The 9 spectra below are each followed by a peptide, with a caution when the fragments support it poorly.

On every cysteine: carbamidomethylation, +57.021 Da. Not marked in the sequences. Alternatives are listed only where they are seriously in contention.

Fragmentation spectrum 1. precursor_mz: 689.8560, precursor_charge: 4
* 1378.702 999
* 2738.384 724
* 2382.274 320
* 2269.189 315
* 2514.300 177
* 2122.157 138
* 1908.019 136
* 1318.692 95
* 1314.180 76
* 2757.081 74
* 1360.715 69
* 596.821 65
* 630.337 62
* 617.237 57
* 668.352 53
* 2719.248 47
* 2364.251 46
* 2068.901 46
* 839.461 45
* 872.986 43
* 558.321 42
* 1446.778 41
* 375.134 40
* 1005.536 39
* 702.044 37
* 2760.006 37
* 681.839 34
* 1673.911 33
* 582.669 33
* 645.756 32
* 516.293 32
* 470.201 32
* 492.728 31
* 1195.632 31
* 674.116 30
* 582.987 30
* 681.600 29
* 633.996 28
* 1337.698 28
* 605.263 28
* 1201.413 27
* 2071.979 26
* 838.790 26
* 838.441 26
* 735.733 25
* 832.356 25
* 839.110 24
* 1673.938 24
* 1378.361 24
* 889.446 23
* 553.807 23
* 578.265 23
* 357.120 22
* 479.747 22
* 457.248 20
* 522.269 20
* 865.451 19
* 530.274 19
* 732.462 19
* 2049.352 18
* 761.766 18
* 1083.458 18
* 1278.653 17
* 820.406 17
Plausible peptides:
  ENMLM(ox)K(hib)YAQVKPDGTYVKPLSNK	strong
Molecular formula: C122H198N30O38S2
Share of listed intensity explained: 53%
Bond coverage: 12 of 22
Assignments: b3-H2O at 357.120, b3 at 375.134, b4-H2O at 470.201, y9-H2O++ at 516.293, y10++ at 553.807, y5 at 558.321, b5-H2O at 617.237, b6-NH3 at 832.356, y21+++ at 838.441, y16++ at 872.986, y22++ at 1314.180, y12 at 1318.692, prec++ at 1378.702, y13 at 1446.778, y15 at 1673.911, y17 at 1908.019, y18 at 2122.157, y19 at 2269.189, y20-H2O at 2364.251, y20 at 2382.274

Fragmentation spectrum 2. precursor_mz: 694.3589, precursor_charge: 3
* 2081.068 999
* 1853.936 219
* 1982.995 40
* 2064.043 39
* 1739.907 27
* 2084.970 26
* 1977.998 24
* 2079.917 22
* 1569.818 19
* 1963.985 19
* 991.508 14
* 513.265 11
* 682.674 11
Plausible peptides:
  VQDAVQQHQQK(but)M(ox)QWLK	very weak
Assignments: b5 at 513.265, y15++ at 991.508, y14 at 1853.936, y15-H2O at 1963.985, prec at 2081.068

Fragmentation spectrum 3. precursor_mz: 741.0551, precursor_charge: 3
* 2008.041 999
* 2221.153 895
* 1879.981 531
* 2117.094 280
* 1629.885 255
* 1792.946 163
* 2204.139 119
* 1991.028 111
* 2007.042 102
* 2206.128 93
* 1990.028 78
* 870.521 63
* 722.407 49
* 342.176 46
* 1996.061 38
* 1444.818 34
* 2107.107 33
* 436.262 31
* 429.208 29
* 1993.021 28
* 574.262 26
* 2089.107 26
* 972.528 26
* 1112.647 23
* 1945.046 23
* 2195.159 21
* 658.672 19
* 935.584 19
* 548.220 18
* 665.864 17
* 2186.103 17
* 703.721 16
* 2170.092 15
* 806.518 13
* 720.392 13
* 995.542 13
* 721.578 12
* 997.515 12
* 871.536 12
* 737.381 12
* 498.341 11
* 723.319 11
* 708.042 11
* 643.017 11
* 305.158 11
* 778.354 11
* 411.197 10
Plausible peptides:
  NVQSYWIW(diox)LEPM(ox)KPIIR	strong
Molecular formula: C104H157N25O27S
Share of listed intensity explained: 77%
Bond coverage: 10 of 16
Assignments: b3 at 342.176, b4-H2O at 411.197, b4 at 429.208, y4 at 498.341, b5-H2O at 574.262, y10++ at 665.864, y11++ at 722.407, b6 at 778.354, y7 at 870.521, y9 at 1112.647, y12 at 1629.885, y13 at 1792.946, y14 at 1879.981, y15-H2O at 1990.028, y15-NH3 at 1991.028, y15 at 2008.041, y16-H2O at 2089.107, y16 at 2107.107, prec at 2221.153

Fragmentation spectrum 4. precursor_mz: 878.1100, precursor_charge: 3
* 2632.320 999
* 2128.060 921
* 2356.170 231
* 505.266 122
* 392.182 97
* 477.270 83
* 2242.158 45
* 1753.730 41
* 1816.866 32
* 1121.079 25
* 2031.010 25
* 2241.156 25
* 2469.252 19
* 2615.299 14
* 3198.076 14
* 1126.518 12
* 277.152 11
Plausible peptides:
  YLDIPK(hib)MLDAEDIVNTARPDEK	weak
Assignments: b2 at 277.152, b3 at 392.182, a4 at 477.270, b4 at 505.266, y19++ at 1121.079, y16 at 1816.866, y17 at 2031.010, y18 at 2128.060, y19 at 2241.156, b19 at 2242.158, y20 at 2356.170, y21 at 2469.252, prec at 2632.320

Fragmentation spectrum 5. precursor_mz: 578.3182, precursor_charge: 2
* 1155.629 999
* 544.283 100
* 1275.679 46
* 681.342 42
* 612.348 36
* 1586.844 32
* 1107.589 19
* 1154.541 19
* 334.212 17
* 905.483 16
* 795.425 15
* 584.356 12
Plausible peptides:
  K(hib)FLHPGSQR	weak
Assignments: a2 at 334.212, y5 at 544.283, a4 at 584.356, b4 at 612.348, y6 at 681.342, prec at 1155.629

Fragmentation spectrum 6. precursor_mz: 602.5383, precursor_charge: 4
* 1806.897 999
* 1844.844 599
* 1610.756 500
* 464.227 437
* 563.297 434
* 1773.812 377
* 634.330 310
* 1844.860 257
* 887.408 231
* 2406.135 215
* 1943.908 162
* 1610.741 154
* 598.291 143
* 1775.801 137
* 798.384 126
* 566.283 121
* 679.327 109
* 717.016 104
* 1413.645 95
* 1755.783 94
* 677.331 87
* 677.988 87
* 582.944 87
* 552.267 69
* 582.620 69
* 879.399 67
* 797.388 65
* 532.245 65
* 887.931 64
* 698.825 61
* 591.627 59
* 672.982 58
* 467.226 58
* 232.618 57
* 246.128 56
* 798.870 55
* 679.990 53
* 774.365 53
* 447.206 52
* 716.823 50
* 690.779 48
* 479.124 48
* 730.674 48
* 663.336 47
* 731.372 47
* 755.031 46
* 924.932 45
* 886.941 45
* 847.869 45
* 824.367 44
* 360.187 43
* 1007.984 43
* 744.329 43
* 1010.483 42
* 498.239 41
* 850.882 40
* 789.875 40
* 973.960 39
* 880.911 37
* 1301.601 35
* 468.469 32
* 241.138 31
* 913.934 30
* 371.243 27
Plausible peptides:
  SGNLTEDDK(hib)HNNAKYAVSMAR	very weak
  SGNLTEDDKHNNAK(hib)YAVSMAR	very weak
The fragments leave the site open.
Assignments, assuming the first: y4++ at 232.618, y4-NH3 at 447.206, y4 at 464.227, int. DK(hib)H at 467.226, y5 at 563.297, y6 at 634.330, y17+++ at 679.327, y18+++ at 717.016, y19+++ at 755.031, y7 at 797.388, b15++ at 887.408, b14 at 1610.741, b15-H2O at 1755.783, b15 at 1773.812, b16 at 1844.844, b17 at 1943.908

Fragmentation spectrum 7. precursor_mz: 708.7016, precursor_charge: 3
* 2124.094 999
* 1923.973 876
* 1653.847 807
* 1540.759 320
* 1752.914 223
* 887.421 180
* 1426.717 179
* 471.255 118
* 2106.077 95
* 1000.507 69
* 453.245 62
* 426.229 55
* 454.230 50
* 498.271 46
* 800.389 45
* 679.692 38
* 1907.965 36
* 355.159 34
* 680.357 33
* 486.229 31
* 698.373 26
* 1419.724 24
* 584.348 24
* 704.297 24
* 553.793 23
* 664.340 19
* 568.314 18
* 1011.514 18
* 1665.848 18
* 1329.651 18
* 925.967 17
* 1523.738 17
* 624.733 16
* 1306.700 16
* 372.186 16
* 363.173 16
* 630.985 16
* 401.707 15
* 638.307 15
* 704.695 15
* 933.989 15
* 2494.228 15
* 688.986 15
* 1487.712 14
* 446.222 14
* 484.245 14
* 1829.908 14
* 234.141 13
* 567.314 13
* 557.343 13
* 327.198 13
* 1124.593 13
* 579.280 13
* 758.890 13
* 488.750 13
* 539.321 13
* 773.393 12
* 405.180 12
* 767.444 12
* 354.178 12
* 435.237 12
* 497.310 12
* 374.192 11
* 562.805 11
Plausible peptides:
  SLGNVINPDTIISGGK(lac)DHSK	strong
Molecular formula: C90H150N26O33
Share of listed intensity explained: 84%
Bond coverage: 14 of 19
Assignments: y2 at 234.141, b4-H2O at 354.178, b4-NH3 at 355.159, b4 at 372.186, b5-H2O at 453.245, b5-NH3 at 454.230, b5 at 471.255, y4 at 486.229, b6-NH3 at 567.314, b6 at 584.348, y19+++ at 679.692, y7 at 800.389, y8 at 887.421, y17++ at 933.989, y9 at 1000.507, b10 at 1011.514, b11 at 1124.593, b13-H2O at 1306.700, y12 at 1329.651, y13 at 1426.717, y14-NH3 at 1523.738, y14 at 1540.759, y15 at 1653.847, y16 at 1752.914, y18 at 1923.973, prec at 2124.094

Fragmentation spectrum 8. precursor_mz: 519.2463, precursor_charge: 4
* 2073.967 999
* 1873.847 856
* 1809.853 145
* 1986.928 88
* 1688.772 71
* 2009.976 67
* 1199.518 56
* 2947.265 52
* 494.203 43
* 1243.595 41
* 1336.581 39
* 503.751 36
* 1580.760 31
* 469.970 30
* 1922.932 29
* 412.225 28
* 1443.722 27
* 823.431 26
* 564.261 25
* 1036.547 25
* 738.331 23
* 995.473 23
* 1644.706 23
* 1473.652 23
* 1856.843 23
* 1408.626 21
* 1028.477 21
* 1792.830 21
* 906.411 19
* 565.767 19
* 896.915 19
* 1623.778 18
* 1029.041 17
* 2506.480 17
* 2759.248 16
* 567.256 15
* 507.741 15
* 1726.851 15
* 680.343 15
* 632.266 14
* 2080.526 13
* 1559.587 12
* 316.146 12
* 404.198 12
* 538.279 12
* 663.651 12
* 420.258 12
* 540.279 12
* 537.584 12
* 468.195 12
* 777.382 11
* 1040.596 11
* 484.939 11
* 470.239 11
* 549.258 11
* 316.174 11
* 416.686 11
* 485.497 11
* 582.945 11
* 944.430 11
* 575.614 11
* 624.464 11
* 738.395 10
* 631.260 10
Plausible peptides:
  SLWK(hib)HHEYYLHM(ox)DGR	moderate
Assignments: y4 at 494.203, int. WK(hib)H at 538.279, y5 at 631.260, b5 at 738.395, y9 at 1199.518, y10 at 1336.581, b10 at 1443.722, y11 at 1473.652, b11 at 1580.760, y12-CH4SO at 1623.778, y13-CH4SO at 1809.853, y13-NH3 at 1856.843, y13 at 1873.847, y14-CH4SO at 1922.932, y14 at 1986.928, prec at 2073.967

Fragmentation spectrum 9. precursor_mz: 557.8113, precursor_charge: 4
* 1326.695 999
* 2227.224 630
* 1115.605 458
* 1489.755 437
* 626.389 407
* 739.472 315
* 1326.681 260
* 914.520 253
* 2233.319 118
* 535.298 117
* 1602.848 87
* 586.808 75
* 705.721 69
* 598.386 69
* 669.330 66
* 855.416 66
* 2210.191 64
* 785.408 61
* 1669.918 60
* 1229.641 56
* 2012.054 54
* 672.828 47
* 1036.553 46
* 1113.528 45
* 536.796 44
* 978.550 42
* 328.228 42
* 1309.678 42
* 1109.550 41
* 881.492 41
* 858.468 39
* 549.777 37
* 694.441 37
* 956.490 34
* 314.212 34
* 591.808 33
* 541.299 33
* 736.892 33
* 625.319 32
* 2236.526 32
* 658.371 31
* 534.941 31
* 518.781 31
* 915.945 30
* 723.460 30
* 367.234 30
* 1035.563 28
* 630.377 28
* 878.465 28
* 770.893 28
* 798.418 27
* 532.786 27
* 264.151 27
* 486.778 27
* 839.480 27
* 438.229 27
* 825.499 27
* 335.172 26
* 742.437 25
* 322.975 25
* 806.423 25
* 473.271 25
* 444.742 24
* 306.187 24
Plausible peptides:
  IK(hib)ANIIYPGHGPVIHNAEAK	strong
Molecular formula: C102H162N28O28
Share of listed intensity explained: 46%
Bond coverage: 12 of 19
Assignments: b2 at 328.228, y6++ at 335.172, int. GPVI at 367.234, y11++ at 586.808, b5 at 626.389, y6 at 669.330, y19+++ at 705.721, b6 at 739.472, y16++ at 858.468, y8 at 881.492, y9 at 978.550, y10 at 1035.563, y12 at 1229.641, y13-NH3 at 1309.678, y13 at 1326.695, y14 at 1489.755, y15 at 1602.848

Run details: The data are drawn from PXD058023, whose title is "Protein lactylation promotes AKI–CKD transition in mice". The biological material was derived from Mus musculus. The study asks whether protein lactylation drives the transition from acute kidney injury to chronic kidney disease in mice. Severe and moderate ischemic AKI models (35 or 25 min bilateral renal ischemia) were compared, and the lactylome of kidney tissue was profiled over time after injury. The proteins were cleaved with trypsin. Which instrument? timsTOF Pro. Peaks come from MaxQuant's processed lists, in which most multiply charged fragments are given as 1+.